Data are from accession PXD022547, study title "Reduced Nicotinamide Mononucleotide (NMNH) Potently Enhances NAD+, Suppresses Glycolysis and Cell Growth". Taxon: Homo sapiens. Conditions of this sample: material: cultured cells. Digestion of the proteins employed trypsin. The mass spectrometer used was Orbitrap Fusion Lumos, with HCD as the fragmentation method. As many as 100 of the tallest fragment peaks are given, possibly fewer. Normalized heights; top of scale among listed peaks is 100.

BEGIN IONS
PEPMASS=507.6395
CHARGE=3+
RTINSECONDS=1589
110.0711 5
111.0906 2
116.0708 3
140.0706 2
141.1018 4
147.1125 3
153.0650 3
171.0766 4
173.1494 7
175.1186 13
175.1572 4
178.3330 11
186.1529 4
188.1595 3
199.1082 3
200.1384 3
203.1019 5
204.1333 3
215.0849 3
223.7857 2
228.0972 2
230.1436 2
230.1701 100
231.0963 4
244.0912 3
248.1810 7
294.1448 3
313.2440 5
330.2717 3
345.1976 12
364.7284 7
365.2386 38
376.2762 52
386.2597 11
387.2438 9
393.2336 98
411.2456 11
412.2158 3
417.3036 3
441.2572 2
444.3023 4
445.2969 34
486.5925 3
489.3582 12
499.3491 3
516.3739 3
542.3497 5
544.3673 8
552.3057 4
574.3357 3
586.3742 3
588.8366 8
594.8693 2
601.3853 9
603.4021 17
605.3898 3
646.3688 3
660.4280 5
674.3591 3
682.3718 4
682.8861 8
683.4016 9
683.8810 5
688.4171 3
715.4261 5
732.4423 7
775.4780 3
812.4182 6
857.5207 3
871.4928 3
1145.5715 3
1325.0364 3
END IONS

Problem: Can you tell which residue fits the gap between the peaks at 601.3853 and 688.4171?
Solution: For a gap of 87.0318, the match is serine (S), with residue mass 87.0320.

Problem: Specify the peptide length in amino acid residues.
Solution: Length: 10 residues.

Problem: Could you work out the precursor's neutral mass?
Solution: That works out to 1519.897 Da: (m/z − 1.00728) × 3.

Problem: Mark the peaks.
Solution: 376.2762: y1 +K(tmt), 489.3582: y2 +I, 603.4021: y3 +N, 732.4423: y4 +E, 445.2969: b2 +SK(tmt), 544.3673: b3 +V, 601.3853: b4 +G, 688.4171: b5 +S, 586.3742: y3-NH3, 417.3036: a2, 516.3739: a3, 230.1701: tag ion

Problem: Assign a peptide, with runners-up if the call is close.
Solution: SK(tmt)VGSTENIK(tmt) (prob. 99%)

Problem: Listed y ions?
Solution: y1, y2, y3 and y4.

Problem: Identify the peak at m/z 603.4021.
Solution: For m/z 603.4021, the assignment is y3: the last 3 residues (NIK), charge 1+.